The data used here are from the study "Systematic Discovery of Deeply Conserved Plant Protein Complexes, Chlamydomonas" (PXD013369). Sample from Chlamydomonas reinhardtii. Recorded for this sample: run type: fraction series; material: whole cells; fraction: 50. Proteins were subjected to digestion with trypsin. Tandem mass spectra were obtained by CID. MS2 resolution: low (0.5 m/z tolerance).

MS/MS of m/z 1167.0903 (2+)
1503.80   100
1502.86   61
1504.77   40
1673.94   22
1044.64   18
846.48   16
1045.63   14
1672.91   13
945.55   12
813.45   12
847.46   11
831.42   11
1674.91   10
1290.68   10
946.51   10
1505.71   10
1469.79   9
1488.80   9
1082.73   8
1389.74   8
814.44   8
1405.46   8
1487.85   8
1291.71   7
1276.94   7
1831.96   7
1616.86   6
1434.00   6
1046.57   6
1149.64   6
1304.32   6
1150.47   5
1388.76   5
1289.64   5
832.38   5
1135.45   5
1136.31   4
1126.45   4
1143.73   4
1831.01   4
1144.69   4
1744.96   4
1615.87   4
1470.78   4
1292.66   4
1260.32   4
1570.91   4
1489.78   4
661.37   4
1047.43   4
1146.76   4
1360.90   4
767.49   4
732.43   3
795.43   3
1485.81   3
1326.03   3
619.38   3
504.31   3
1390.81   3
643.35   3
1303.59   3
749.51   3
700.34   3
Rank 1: GIAGGM(ox)SAGLPDFVVVNLDDLEK, probability 99%
PTMs: oxidation on M6
Calculated monoisotopic mass: 2332.1621 Da
Mass error: +1.7 ppm
Explained intensity: 42%
Bonds covered: 12 of 22
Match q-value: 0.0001
Taxon: Chlamydomonas reinhardtii
Measured neutral mass: 2332.166 Da
Order not shown by the fragments: G1-M6, S7-A8, P11-D12, D20-K23
Labelled peaks: y_13+ (1502.86), y_9+ (1044.64), y_7+ (846.48), y_9+ iso1 (1045.63), y_15+ (1672.91), y_8+ (945.55), b_10-H2O+ (813.45), y_7+ iso1 (847.46), b_10+ (831.42), y_11+ (1290.68), b_16-H2O+ (1469.79), b_16+ (1487.85), y_11+ iso1 (1291.71), b_14+ (1289.64), b_10+ iso1 (832.38), y_10+ (1143.73), y_17+ (1831.01), y_14+ (1615.87), b_16-H2O+ iso1 (1470.78), b_8+ (661.37), y_6+ (732.43), y_13-NH3+ (1485.81), y_5+ (619.38), y_4+ (504.31), b_8-H2O+ (643.35), b_9-H2O+ (700.34)